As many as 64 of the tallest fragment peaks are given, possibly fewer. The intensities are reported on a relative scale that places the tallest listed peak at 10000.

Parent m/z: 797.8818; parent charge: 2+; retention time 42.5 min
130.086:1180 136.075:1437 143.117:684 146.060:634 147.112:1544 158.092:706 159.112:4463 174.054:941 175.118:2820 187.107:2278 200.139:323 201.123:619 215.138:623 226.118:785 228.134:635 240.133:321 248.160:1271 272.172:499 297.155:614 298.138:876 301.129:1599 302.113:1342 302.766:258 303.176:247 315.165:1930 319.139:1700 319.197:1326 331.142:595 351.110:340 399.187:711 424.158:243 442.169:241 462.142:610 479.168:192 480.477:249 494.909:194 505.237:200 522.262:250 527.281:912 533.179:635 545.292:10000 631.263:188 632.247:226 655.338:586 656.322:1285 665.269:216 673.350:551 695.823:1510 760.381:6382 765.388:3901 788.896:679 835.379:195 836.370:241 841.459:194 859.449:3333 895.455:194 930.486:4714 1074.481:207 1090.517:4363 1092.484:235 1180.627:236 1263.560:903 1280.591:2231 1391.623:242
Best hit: SVQW[Trp->Kynurenin]C[Carbamidomethyl]AVSQPEATK
Probability: 0.90
PTMs: oxidation to kynurenine on W4 and carbamidomethylation on C5
Theoretical neutral mass: 1593.7457 Da
Precursor mass error: +2.1 ppm
Explained intensity: 73%
Cleavages seen: 11 of 13
Stretches of unproven order: S1-V2, P10-E11
Peaks accounted for: 147.112 -> y1+ +K | 248.160 -> y2+ +T | 319.197 -> y3+ +A | 545.292 -> y5+ +PE | 673.350 -> y6+ +Q | 760.381 -> y7+ +S | 859.449 -> y8+ +V | 930.486 -> y9+ +A | 1090.517 -> y10+ +C[Carbamidomethyl] | 1280.591 -> y11+ +W[Trp->Kynurenin] | 187.107 -> b2+ +SV | 315.165 -> b3+ +Q | 505.237 -> b4+ +W[Trp->Kynurenin] | 665.269 -> b5+ +C[Carbamidomethyl] | 835.379 -> b7+ +AV | 130.086 -> y1-NH3+ | 527.281 -> y5-H2O+ | 655.338 -> y6-H2O+ | 656.322 -> y6-NH3+ | 1263.560 -> y11-NH3+ | 1391.623 -> y12-NH3+ | 695.823 -> y12-H2O++ | 297.155 -> b3-H2O+ | 298.138 -> b3-NH3+ | 159.112 -> a2+ | 200.139 -> int VQ-CO | 226.118 -> int QP | 228.134 -> int VQ | 319.139 -> int QW[Trp->Kynurenin] | 331.142 -> int C[Carbamidomethyl]AV | 351.110 -> int W[Trp->Kynurenin]C[Carbamidomethyl] | 399.187 -> int PEAT | 479.168 -> int QW[Trp->Kynurenin]C[Carbamidomethyl]

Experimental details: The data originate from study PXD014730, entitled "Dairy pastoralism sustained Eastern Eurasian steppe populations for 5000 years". Experimental condition: organism: Homo sapiens (ancient); material: dental calculus; extract: demineralized, SP3 protein extraction. The sample was digested using trypsin. Instrument | Q Exactive.